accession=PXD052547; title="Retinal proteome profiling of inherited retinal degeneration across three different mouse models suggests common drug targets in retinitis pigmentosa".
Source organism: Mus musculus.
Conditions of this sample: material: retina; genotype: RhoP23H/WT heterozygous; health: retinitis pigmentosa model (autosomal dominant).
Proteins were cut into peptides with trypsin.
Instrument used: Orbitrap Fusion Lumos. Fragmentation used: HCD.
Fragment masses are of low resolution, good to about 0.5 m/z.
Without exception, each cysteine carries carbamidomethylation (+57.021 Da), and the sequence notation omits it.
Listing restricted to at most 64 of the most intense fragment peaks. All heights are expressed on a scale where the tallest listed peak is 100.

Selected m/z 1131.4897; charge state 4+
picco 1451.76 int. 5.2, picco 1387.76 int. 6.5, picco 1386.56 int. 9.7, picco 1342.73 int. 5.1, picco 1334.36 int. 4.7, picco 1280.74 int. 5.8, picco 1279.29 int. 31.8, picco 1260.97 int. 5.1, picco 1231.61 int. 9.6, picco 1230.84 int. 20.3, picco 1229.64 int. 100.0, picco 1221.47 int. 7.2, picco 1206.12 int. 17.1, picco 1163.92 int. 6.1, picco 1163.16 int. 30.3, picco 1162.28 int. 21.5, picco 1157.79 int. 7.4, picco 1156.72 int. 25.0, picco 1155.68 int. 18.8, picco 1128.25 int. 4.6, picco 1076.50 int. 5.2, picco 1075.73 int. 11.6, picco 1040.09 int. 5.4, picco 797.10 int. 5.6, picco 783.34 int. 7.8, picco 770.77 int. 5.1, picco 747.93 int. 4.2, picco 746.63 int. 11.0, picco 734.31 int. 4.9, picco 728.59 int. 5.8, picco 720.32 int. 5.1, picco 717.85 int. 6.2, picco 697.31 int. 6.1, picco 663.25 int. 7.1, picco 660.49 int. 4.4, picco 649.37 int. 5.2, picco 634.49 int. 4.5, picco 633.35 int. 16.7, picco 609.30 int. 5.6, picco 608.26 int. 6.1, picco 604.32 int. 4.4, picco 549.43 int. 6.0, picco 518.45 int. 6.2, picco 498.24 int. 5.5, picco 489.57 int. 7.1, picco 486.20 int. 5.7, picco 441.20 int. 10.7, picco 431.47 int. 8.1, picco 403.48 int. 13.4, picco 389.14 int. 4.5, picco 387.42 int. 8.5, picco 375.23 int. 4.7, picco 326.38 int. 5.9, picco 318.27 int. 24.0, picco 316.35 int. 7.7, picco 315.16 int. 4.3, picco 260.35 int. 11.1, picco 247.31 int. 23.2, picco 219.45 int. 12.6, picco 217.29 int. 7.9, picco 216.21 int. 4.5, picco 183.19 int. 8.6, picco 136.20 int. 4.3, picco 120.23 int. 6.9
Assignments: y2 = 260.35, y3 = 375.23, y20++ = 1229.64, y21++ = 1279.29, y23++ = 1386.56, b2 = 247.31, b3 = 318.27, b4 = 431.47, b5 = 518.45, b7 = 746.63, b7-H2O = 728.59, a2 = 219.45, a4 = 403.48, immonium Y = 136.20
Best candidate: FVAISDLYEPIDDGSESQVFCSCSYDATTHFETTCN[+0.9840]DIK, 30%; or FVAISDLYEPIDDGSESQVFCSCSYDATTHFETTCNDIK as its M+1 isotope, 5%
Deamidation and a 13C precursor both add about 1 Da.
Neutral mass: 4521.930 Da